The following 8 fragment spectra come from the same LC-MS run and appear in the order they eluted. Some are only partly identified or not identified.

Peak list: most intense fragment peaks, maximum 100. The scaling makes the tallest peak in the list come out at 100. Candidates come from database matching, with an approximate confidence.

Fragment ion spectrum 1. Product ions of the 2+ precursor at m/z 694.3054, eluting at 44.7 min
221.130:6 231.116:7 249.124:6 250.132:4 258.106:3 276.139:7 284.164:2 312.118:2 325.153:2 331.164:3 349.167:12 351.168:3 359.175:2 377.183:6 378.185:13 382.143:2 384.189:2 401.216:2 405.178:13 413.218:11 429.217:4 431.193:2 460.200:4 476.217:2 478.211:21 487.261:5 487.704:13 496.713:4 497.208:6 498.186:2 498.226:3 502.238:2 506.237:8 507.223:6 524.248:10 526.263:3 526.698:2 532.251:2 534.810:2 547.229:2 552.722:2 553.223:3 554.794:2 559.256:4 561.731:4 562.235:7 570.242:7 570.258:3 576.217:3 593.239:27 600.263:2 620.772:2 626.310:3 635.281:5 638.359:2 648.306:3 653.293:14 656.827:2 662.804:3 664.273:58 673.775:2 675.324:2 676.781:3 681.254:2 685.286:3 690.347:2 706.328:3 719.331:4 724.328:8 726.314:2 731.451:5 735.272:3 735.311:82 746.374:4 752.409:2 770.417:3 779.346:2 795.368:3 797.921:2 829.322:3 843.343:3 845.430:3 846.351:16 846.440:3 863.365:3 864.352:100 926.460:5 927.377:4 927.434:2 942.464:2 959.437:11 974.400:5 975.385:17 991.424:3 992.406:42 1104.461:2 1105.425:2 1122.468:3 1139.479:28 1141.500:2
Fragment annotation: 221.130 a_2 | 231.116 b_2-H2O | 249.124 b_2 | 349.167 y_2 | 359.175 int. TFQ-H2O | 377.183 int. TFQ | 378.185 b_3-H2O | 405.178 int. FQE | 460.200 y_3-H2O | 476.217 int. FQEA | 478.211 y_3 | 487.704 y_8-H2O^2+ | 496.713 y_8^2+ | 506.237 b_4-H2O | 507.223 b_4-NH3 | 524.248 b_4 | 561.731 y_9-NH3^2+ | 570.242 y_9^2+ | 576.217 y_4-NH3 | 593.239 y_4 | 620.772 y_10^2+ | 635.281 b_5-H2O | 653.293 b_5 | 664.273 y_5 | 685.286 precursor-H2O^2+ | 706.328 b_6-H2O | 724.328 b_6 | 735.311 y_6 | 795.368 b_7 | 846.351 y_7-H2O | 864.352 y_7 | 974.400 y_8-H2O | 975.385 y_8-NH3 | 992.406 y_8 | 1122.468 y_9-NH3 | 1139.479 y_9
Suggested sequence: FTFQEAAN[+0.9840]EC[+71.0371]R
How sure: secure, 99%
PTMs: deamidation on N8 and propionamide on C10
Calculated mass: 1386.5874 Da
Precursor mass error: +6.4 ppm
Cleavages seen: 9 of 10
Species: Homo sapiens

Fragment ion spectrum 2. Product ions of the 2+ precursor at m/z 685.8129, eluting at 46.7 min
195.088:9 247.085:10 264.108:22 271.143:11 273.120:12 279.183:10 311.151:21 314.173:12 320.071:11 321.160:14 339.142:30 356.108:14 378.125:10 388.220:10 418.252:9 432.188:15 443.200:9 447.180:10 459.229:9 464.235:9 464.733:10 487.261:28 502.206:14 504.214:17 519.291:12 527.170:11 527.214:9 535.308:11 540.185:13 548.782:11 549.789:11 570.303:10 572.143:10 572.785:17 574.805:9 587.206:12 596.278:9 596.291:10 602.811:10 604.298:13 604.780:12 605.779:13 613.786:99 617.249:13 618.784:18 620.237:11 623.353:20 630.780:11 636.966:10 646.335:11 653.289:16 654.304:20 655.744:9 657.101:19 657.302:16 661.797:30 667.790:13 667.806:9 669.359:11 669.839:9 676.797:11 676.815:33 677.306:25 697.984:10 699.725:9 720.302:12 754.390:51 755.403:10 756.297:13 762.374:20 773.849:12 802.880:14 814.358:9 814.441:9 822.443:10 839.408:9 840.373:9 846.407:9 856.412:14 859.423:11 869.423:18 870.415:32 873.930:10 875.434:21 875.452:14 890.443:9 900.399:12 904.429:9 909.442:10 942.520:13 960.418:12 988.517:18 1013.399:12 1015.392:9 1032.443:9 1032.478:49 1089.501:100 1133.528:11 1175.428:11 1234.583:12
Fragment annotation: 264.108 b_3-H2O | 339.142 b_4 | 502.206 b_5 | 519.291 y_4-NH3 | 604.780 y_10-H2O^2+ | 613.786 y_10^2+ | 623.353 y_5 | 657.302 y_11^2+ | 677.306 precursor-NH3^2+ | 754.390 y_6 | 869.423 y_7 | 1032.478 y_8 | 1089.501 y_9
Suggested sequence: GSHGYDMSTFIR
How sure: secure, 99%
PTMs: none
Calculated mass: 1369.6085 Da
Precursor mass error: +2.0 ppm
Cleavages seen: 7 of 11
Species: Homo sapiens

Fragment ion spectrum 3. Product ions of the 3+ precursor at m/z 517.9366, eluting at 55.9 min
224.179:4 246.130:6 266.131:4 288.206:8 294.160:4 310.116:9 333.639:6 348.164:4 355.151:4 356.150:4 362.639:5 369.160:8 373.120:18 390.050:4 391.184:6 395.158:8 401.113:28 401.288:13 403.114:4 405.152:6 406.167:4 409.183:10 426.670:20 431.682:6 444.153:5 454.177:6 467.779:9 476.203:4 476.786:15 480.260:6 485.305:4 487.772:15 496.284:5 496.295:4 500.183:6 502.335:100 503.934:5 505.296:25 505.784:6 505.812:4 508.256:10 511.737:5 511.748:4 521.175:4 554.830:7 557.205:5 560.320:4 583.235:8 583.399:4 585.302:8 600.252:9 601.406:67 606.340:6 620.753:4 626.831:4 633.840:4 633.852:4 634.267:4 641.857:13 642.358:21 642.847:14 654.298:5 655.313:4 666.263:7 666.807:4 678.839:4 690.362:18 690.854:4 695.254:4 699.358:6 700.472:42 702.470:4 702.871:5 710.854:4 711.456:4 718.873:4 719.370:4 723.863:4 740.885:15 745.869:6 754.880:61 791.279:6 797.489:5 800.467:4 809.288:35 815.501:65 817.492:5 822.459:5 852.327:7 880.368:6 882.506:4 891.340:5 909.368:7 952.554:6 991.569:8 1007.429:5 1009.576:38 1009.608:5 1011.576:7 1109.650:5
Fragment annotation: 288.206 y_2 | 310.116 int. GHD | 369.160 b_7^2+ | 373.120 int. TD[-18.0106]C[+71.0371] | 401.288 y_3 | 409.183 int. VGHD | 426.670 b_8^2+ | 444.153 b_4 | 467.779 y_8-H2O^2+ | 476.203 b_9^2+ | 476.786 y_8^2+ | 485.305 y_4-NH3 | 496.284 y_9-H2O^2+ | 502.335 y_4 | 505.296 y_9^2+ | 554.830 y_10^2+ | 583.399 y_5-H2O | 600.252 b_6 | 601.406 y_5 | 641.857 y_11^2+ | 690.362 y_12^2+ | 700.472 y_6 | 740.885 y_13^2+ | 797.489 y_7-H2O | 815.501 y_7 | 852.327 b_8 | 952.554 y_8 | 991.569 y_9-H2O | 1009.576 y_9
Suggested sequence: ATD[-18.0106]C[+71.0371]VGHDVVTLLR
How sure: favoured, 80%
Also possible: AT[-18.0106]DC[+71.0371]VGHDVVTLLR [outside chance, 10%]
The fragments leave the site open.
Species: Homo sapiens

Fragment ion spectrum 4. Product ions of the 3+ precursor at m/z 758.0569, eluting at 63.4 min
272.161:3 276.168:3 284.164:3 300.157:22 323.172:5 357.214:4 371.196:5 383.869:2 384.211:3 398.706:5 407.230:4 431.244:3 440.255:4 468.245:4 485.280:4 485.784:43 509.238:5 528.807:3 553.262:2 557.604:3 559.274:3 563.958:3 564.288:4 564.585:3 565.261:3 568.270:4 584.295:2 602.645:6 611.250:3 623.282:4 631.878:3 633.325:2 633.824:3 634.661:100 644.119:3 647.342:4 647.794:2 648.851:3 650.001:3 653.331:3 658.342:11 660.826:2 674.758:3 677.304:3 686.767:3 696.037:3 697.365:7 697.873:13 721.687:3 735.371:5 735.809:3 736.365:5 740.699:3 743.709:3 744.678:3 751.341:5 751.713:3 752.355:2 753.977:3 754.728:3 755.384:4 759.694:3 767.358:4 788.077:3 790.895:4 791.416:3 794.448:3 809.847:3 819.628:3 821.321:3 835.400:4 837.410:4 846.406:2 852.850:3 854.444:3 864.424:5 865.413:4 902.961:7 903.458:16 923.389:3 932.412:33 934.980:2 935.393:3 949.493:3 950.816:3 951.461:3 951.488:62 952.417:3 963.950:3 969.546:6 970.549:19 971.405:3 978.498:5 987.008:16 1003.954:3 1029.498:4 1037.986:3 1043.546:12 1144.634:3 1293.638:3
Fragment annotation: 272.161 a_3 | 300.157 b_3 | 323.172 int. PPQ | 371.196 b_4 | 440.255 a_5 | 468.245 b_5 | 485.784 y_8^2+ | 509.238 int. PPQAN[+0.9840] | 658.342 y_19^3+ | 696.037 y_20^3+ | 697.365 y_13^2+ | 854.444 y_16^2+ | 902.961 y_17^2+ | 951.488 y_18^2+ | 970.549 y_8 | 978.498 y_19-NH3^2+ | 987.008 y_19^2+ | 1043.546 y_20^2+
Suggested sequence: DALAPPQAN[+0.9840]GGPPDPGFLRPQR
How sure: probable, 85%
PTMs: deamidation on N9
Calculated mass: 2271.1396 Da
Precursor mass error: +4.1 ppm
Cleavages seen: 7 of 21
Species: Homo sapiens

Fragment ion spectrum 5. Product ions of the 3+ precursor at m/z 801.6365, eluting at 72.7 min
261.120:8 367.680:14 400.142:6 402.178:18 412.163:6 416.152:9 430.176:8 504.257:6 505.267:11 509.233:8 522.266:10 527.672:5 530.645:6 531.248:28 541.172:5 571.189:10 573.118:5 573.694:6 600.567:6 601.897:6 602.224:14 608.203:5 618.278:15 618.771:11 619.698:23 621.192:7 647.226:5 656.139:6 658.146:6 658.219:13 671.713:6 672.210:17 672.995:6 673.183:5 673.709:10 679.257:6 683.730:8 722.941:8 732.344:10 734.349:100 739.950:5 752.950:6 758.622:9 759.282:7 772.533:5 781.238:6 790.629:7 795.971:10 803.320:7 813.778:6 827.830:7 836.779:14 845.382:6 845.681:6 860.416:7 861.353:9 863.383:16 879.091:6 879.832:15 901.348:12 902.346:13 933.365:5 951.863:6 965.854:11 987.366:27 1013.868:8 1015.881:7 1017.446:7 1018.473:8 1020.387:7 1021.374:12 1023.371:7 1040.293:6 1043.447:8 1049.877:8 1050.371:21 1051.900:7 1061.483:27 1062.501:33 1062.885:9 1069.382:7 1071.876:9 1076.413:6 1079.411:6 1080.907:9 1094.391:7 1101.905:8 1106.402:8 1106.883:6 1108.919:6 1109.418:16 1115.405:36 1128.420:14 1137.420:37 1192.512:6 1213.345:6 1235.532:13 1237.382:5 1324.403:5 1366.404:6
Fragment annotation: 367.680 y_6^2+ | 402.178 a_4 | 412.163 b_4-H2O | 430.176 b_4 | 504.257 y_4-H2O | 522.266 y_4 | 531.248 y_9^2+ | 602.224 b_6 | 618.278 y_10^2+ | 734.349 y_6 | 795.971 precursor-NH3^3+ | 845.382 y_7-H2O | 863.383 y_7 | 901.348 y_14^2+ | 987.366 y_16^2+ | 1061.483 y_9 | 1071.876 y_17-NH3^2+ | 1108.919 y_18^2+ | 1109.418 y_18^2+ isotope | 1235.532 y_10 | 1324.403 b_11-H2O
Suggested sequence: GEGWGDPC[+71.0371]ELC[+71.0371]PTEPDEAFR with an iron(III) ion in place of three protons (+52.911 Da) (unlocalised)
How sure: uncertain, 40%

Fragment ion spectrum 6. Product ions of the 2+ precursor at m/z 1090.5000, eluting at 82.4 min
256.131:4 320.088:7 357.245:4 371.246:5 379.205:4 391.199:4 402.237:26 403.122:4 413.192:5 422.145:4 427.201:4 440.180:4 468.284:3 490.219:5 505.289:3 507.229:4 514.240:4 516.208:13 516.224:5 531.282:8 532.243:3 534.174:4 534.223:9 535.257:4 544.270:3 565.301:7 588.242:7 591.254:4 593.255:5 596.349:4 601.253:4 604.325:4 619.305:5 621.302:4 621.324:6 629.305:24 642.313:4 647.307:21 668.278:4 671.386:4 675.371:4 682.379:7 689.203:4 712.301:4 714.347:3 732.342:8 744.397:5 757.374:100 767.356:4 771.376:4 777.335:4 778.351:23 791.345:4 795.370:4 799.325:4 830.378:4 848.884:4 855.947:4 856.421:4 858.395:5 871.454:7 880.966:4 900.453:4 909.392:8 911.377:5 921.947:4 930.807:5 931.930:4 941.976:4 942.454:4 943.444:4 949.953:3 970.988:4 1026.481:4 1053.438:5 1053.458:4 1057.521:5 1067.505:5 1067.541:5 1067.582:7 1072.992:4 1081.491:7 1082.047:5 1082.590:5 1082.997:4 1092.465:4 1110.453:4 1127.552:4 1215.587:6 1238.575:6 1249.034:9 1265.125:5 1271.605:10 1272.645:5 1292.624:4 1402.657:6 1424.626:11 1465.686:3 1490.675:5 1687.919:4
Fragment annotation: 256.131 int. PSA | 320.088 b_3 | 402.237 y_4 | 403.122 b_4-H2O | 516.208 b_5-H2O | 531.282 y_5 | 534.223 b_5 | 629.305 b_6-H2O | 642.313 y_6-H2O | 647.307 b_6 | 714.347 b_7-CH4SO | 757.374 y_7 | 767.356 y_15^2+ | 778.351 b_7 | 909.392 b_8 | 921.947 y_18-H2O^2+ | 1053.438 b_10 | 1081.491 precursor-H2O^2+ | 1127.552 y_11 | 1271.605 y_13 | 1402.657 y_14
Suggested sequence: N[+0.9840]GM[+15.9949]TLLMMGSADALPEEPSAK
How sure: probable, 90%
PTMs: deamidation on N1 and oxidation on M3
Calculated mass: 2178.9847 Da
Precursor mass error: +0.3 ppm
Cleavages seen: 9 of 20
Species: Homo sapiens

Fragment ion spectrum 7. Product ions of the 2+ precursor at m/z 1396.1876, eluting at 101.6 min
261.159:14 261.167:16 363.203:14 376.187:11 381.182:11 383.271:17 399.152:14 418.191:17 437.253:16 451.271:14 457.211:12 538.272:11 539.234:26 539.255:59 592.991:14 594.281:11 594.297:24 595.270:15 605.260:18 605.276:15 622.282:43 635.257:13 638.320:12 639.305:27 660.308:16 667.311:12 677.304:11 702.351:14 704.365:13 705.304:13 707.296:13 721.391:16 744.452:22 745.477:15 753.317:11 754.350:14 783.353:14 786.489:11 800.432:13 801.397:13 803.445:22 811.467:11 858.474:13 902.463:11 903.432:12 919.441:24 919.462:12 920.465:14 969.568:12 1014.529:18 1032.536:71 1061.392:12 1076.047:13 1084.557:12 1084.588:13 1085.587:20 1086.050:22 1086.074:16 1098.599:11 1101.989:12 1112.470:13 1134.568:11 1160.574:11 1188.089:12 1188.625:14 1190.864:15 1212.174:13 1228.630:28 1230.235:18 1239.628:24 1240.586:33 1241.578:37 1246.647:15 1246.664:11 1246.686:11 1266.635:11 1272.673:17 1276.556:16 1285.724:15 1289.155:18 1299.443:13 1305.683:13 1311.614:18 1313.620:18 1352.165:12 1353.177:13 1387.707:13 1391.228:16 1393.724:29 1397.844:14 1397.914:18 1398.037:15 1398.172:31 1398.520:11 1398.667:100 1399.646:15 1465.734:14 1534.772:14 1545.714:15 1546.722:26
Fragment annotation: no ion series assigned
Suggested sequence: unknown

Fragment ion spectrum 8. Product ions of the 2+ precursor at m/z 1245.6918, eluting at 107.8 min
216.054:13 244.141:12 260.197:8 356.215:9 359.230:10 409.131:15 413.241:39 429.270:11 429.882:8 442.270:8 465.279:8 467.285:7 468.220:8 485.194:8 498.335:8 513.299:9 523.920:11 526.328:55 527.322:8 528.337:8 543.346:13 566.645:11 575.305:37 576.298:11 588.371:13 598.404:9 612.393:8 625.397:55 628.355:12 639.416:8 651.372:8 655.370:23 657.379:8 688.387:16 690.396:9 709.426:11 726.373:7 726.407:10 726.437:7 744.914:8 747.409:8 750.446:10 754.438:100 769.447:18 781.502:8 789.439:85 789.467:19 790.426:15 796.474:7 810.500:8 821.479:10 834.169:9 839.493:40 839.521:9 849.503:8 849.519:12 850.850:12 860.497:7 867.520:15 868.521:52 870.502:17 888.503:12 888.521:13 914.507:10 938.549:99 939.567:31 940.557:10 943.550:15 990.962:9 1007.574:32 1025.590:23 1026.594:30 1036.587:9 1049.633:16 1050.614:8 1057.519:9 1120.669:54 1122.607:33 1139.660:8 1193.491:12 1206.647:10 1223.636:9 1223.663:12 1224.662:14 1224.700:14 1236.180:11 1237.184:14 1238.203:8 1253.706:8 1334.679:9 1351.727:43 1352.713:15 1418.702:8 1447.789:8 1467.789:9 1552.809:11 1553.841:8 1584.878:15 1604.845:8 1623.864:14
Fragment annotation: 260.197 y_2 | 413.241 b_4 | 442.270 y_4-H2O | 526.328 b_5 | 575.305 y_5 | 625.397 b_6 | 688.387 y_6 | 726.437 a_7 | 754.438 b_7 | 789.439 y_7 | 839.521 a_8 | 849.503 b_8-H2O | 867.520 b_8 | 870.502 y_8-H2O | 888.503 y_8 | 938.549 b_9 | 1007.574 b_10-H2O | 1025.590 b_10 | 1026.594 b_10 isotope | 1120.669 b_11-H2O | 1122.607 y_10 | 1206.647 y_11-NH3 | 1223.663 y_11 | 1224.662 y_11 isotope | 1237.184 precursor-NH3^2+ | 1334.679 y_12-H2O | 1351.727 b_13-NH3 | 1352.713 y_12 | 1447.789 y_13-H2O | 1552.809 y_14 | 1584.878 b_15-H2O | 1623.864 y_15
Suggested sequence: AVELLVELASLQ[+0.9840]TSFVTLDEAIK
How sure: probable, 90%
PTMs: deamidation on Q12
Calculated mass: 2489.3516 Da
Precursor mass error: +7.0 ppm
Cleavages seen: 15 of 22
Species: Homo sapiens

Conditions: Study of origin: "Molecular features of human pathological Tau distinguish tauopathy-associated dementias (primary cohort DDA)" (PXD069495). The biological source of the sample is Homo sapiens. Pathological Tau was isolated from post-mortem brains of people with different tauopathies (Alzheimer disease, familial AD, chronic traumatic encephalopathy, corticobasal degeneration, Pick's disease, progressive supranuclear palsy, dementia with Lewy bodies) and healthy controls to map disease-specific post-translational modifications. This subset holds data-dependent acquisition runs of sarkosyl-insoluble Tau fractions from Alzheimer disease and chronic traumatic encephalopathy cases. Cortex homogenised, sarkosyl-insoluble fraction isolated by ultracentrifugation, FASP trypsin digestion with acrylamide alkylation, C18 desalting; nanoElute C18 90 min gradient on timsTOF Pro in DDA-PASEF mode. Recorded for this sample: material: cerebral cortex; clinical group: Alzheimer disease; extract: sarkosyl-insoluble fraction. The proteins had been digested by trypsin. Instrument used: timsTOF Pro.